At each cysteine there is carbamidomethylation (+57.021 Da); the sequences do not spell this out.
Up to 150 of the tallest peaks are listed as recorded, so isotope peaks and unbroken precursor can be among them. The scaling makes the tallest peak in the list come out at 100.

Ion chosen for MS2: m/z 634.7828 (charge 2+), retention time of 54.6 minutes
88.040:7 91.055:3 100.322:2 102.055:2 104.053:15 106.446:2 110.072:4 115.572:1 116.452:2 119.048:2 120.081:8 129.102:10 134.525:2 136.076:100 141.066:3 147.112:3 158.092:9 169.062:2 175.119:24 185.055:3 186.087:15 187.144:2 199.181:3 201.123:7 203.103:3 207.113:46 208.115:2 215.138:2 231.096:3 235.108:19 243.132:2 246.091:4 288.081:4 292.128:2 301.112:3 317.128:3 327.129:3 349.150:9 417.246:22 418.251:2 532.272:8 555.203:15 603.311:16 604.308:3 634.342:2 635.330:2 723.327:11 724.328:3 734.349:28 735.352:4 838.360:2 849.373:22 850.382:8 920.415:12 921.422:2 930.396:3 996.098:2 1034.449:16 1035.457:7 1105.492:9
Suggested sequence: YANADMADLER
Probability: 0.99
Molecular formula: C52H81N15O20S; Calculated mass: 1267.5503 Da; Precursor mass error: +0.6 ppm; Intensity explained: 77%; Bonds covered: 9 of 10; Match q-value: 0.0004; Residues whose order the peaks leave open: L9-E10
Ions assigned: 136.076 (imm(Y)), 207.113 (a2+), 734.349 (y6+), 175.119 (y1+), 417.246 (y3+), 849.373 (y7+), 235.108 (b2+), 603.311 (y5+), 1034.449 (y9+), 104.053 (imm(M)), 186.087 (internal AN), 920.415 (y8+), 1105.492 (y10+), 158.092 (y1-NH3+), 349.150 (b3+), 532.272 (y4+), 850.382 (y7+ iso1), 88.040 (imm(D)), 1035.457 (y9+ iso1), 735.352 (y6+ iso1), 301.112 (internal NAD), 102.055 (imm(E)), 243.132 (internal LE), 208.115 (a2+ iso1), 215.138 (internal LE-CO), 921.422 (y8+ iso1), 418.251 (y3+ iso1)

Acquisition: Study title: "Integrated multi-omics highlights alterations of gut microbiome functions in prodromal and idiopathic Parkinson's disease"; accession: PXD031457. Fecal proteins reduced (DTT), alkylated (iodoacetamide), SP3 bead clean-up, trypsin digestion, two peptide elution fractions; nanoLC on Acclaim PepMap C18 coupled via TriVersa NanoMate to Q Exactive HF, full MS 350-1550 m/z at 120,000 resolution, label-free. Conditions of this sample: organism: human gut metagenome; material: feces. Digestion was done with trypsin. The experiment used Q Exactive HF as its mass spectrometer.